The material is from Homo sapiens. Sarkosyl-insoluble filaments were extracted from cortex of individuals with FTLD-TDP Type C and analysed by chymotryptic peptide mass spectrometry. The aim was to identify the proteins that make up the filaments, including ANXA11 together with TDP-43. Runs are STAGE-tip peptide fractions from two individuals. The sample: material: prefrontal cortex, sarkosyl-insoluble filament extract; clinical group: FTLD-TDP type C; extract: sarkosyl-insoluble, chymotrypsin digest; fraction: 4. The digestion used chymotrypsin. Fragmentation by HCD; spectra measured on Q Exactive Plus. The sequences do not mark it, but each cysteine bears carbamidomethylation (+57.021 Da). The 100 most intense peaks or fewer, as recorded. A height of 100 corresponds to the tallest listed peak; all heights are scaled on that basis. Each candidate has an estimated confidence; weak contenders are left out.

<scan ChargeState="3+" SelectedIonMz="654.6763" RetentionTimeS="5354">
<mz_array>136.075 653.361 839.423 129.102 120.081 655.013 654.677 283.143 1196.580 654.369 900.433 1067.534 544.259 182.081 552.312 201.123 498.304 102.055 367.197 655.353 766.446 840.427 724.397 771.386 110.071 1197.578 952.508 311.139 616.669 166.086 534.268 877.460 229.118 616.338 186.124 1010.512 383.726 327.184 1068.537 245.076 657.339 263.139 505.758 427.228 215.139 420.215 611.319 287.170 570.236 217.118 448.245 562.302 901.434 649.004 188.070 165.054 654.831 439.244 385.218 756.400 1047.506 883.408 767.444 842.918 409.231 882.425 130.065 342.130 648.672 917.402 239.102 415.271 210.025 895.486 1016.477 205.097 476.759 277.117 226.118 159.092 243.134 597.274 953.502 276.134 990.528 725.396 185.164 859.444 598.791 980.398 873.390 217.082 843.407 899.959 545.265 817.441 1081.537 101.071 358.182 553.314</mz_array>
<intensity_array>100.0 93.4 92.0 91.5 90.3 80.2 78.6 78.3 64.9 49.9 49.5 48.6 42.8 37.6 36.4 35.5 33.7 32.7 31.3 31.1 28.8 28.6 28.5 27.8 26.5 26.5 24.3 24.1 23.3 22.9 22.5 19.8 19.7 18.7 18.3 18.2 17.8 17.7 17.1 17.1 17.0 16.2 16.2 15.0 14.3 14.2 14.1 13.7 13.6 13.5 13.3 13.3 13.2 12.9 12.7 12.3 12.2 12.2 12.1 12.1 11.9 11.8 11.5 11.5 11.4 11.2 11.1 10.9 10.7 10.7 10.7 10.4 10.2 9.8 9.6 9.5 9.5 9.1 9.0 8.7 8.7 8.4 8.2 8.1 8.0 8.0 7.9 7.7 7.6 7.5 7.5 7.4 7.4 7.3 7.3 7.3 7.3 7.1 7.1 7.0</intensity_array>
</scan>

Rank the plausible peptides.
DIRIPEDLDEITGKKGY
Probability: 99%
Close rivals: none

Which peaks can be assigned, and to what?
136.075 = imm(Y); 839.423 = b7; 655.013 = parent(3+) M+1; 654.677 = parent(3+); 1196.580 = b10; 1067.534 = b9; 182.081 = y1; 552.312 = y5; 201.123 = a2; 498.304 = b4; 102.055 = imm(E); 367.197 = y3; 655.353 = parent(3+) M+2; 766.446 = y7; 840.427 = b7 M+1; 724.397 = b6; 1197.578 = b10 M+1; 952.508 = b8; 616.669 = y16(3+) M+1; 534.268 = b9(2+); 229.118 = b2; 616.338 = y16(3+); 186.124 = internal GK; 1010.512 = y9; 383.726 = y7(2+); 327.184 = y6(2+); 1068.537 = b9 M+1; 245.076 = internal ED; 505.758 = y9(2+); 215.139 = internal IT; 420.215 = b7(2+); 287.170 = internal TGK; 570.236 = internal PEDLD; 448.245 = y8(2+); 562.302 = y10(2+); 649.004 = parent-H2O(3+) M+1; 439.244 = y8-H2O(2+); 385.218 = b3; 767.444 = y7 M+1; 342.130 = internal PED; 648.672 = parent-H2O(3+); 239.102 = y2; 895.486 = y8; 476.759 = b8(2+); 243.134 = internal EI; 725.396 = b6 M+1; 598.791 = b10(2+); 217.082 = internal ED-CO; 553.314 = y5 M+1